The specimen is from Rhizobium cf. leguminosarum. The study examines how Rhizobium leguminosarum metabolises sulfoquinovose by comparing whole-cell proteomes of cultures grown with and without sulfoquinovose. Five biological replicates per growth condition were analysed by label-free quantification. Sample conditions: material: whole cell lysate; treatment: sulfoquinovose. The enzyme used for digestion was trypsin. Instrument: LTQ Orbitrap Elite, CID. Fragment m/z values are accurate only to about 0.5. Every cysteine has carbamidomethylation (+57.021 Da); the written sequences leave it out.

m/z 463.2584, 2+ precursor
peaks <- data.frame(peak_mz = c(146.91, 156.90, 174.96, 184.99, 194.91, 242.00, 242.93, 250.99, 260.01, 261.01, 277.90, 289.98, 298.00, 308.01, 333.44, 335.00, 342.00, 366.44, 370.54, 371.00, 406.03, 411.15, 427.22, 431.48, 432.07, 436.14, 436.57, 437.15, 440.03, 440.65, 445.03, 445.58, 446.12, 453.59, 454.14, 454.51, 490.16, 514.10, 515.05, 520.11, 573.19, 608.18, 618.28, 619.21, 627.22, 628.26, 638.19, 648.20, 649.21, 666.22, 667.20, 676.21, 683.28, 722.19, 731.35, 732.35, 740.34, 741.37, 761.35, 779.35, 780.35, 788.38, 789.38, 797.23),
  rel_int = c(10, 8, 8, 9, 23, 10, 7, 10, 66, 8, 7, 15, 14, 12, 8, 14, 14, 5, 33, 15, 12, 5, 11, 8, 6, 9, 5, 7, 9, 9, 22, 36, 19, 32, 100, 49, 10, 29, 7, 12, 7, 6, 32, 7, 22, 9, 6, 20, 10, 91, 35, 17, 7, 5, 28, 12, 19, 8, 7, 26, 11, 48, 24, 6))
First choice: HGLGATELK
Estimated confidence: very strong
Elemental formula: C40H68N12O13
Intensity explained: 51%
Bonds covered: 6 of 8
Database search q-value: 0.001
Measured neutral mass: 924.502 Da
Order not fixed by the main ion series: G4-A5, T6-E7
Assigned peaks: y1 146.91 | b2 194.91 | y2 260.01 | b3 308.01 | b5 436.14 | precursor-H2O++ 454.14 | y4 490.16 | y6 618.28 | y6 isotope 619.21 | a7 638.19 | b7-H2O 648.20 | b7-H2O isotope 649.21 | b7 666.22 | b7 isotope 667.20 | y7 731.35 | y7 isotope 732.35 | b8-H2O 761.35 | b8 779.35 | b8 isotope 780.35 | y8 788.38 | y8 isotope 789.38